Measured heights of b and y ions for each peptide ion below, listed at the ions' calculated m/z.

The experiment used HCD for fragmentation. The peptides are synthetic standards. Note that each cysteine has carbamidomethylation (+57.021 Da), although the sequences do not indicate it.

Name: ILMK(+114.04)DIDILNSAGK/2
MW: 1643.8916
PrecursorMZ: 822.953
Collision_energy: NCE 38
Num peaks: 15
147.113 410 y1
204.134 629 y2
227.175 969 b2
275.171 470 y3
362.203 619 y4
476.246 699 y5
589.330 829 y6
702.414 390 y7
817.441 689 y8
930.525 470 y9
943.492 140 b7
1045.552 999 y10
1056.576 170 b8
1287.690 240 y11
1418.731 140 y12

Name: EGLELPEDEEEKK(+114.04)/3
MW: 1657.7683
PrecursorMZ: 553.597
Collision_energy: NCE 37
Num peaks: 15
187.071 470 b2
261.156 599 y1
300.155 440 b3
389.251 729 y2
429.198 330 b4
518.293 400 y3
542.282 140 b5
559.254 999 y8(2+)
615.796 50 y9(2+)
639.335 30 b6
647.336 310 y4
776.378 210 y5
891.405 619 y6
1020.448 430 y7
1117.501 200 y8

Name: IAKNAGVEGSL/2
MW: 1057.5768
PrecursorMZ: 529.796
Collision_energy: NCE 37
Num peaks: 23
132.102 999 y1
185.128 200 b2
219.134 789 y2
276.155 120 y3
278.166 40 b6(2+)
313.223 60 b3
327.700 20 b7(2+)
392.222 60 b8(2+)
405.198 60 y4
420.732 40 b9(2+)
427.266 130 b4
464.248 10 b10(2+)
498.303 120 b5
555.325 260 b6
561.288 20 y6
632.325 20 y7
654.393 290 b7
746.368 30 y8
783.436 90 b8
840.457 110 b9
874.463 210 y9
927.489 120 b10
945.500 170 y10